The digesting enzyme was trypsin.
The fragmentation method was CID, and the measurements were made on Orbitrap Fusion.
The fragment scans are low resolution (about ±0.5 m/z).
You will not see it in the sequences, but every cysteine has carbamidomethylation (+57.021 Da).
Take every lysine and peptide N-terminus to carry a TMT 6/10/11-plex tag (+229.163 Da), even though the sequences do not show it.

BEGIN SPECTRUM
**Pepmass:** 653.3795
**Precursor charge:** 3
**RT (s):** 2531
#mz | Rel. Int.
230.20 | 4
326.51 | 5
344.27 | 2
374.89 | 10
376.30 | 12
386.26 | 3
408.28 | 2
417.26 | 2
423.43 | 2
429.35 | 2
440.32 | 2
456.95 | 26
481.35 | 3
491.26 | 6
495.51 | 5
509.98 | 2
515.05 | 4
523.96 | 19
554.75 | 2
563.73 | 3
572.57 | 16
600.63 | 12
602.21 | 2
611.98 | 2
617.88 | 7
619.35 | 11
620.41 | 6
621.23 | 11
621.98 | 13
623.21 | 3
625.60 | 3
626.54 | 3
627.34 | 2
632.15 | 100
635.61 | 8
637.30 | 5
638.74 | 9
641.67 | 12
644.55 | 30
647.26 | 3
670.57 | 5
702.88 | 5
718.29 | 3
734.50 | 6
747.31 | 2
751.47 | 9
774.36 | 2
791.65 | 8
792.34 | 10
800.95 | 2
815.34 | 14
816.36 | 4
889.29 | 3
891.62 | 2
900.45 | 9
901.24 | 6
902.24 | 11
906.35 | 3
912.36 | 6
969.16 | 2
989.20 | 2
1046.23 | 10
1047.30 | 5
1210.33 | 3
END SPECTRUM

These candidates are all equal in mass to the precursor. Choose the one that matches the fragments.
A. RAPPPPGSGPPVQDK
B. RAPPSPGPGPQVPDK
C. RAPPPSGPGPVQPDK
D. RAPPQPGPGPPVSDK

It's A: RAPPPPGSGPPVQDK. Matched b and y ions per candidate: 27 for A, 20 for B, 22 for C and 12 for D.

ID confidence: 0.99
Interpreted peaks:
ion	m/z
y1	376.30
y2	491.26
y3	619.35
y4	718.29
y5	815.34
y6	912.36
y12^2+	702.88
y13^2+	751.47
b1	386.26
b5^2+	374.89
b7	902.24
b9	1046.23
b9^2+	523.96
b10^2+	572.57
b11^2+	621.23
b13^2+	734.50
b14^2+	792.34
y3-NH3	602.21
y6^2+ or b2	456.95
y5 iso1	816.36
b9 iso1	1047.30